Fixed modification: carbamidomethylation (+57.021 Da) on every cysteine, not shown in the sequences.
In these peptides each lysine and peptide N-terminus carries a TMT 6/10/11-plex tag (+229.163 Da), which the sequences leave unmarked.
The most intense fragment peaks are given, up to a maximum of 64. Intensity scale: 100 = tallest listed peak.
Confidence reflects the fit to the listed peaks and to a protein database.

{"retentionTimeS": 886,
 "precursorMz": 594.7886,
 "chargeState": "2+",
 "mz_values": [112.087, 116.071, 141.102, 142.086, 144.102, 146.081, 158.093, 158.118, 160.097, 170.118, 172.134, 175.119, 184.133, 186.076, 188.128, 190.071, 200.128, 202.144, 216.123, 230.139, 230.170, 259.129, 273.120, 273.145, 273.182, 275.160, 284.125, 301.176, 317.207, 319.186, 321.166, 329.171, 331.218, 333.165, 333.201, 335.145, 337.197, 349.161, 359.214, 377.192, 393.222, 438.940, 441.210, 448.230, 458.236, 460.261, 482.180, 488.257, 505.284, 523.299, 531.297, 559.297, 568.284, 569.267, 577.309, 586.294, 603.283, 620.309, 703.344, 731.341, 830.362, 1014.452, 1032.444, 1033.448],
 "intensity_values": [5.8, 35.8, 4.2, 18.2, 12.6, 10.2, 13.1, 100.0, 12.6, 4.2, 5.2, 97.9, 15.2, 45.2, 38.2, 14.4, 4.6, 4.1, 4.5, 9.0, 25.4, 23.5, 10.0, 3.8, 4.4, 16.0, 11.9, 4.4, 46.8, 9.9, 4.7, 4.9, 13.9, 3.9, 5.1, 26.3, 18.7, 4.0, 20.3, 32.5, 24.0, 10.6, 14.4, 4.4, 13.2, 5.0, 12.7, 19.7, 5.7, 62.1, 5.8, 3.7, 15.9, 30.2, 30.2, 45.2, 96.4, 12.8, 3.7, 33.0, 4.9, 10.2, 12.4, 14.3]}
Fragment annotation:
ion	m/z
imm(R-NH3)	112.087
y1-NH3	158.093
y1	175.119
tag ion	230.170
y2-NH3	273.120
int. PAD	284.125
a1	331.218
b1	359.214
y4-NH3	441.210
y4	458.236
a2	460.261
b2	488.257
y5-H2O	568.284
y5-NH3	569.267
y5	586.294
b3	603.283
a4	703.344
b4	731.341
y7	830.362
b7	1014.452
Top candidate: EEDQPADR (0.98)
Elemental formula: C45[13C]4H78N13[15N]O20; Monoisotopic mass: 1187.5621 Da; Error: +0.4 ppm; Share of listed intensity explained: 40%; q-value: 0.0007; Protein match: Titin (Ttn, A2ASS6); Protein positions: 20628-20635; Organism: Mus musculus; Measured neutral mass: 1187.563 Da; Order not fixed by the main ion series: P5-D7

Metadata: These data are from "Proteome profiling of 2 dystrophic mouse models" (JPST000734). This one is from Mus musculus. Experimental condition: strain: C57BL/6 background; material: tibialis anterior muscle; health: mixed: healthy and Duchenne muscular dystrophy models; time: 80 weeks of age; multiplexed genotypes: wild type, mdx, mdx52 (3 mice each); fraction: IEF fraction 07. Proteins were digested with trypsin. Acquired on Q Exactive with HCD.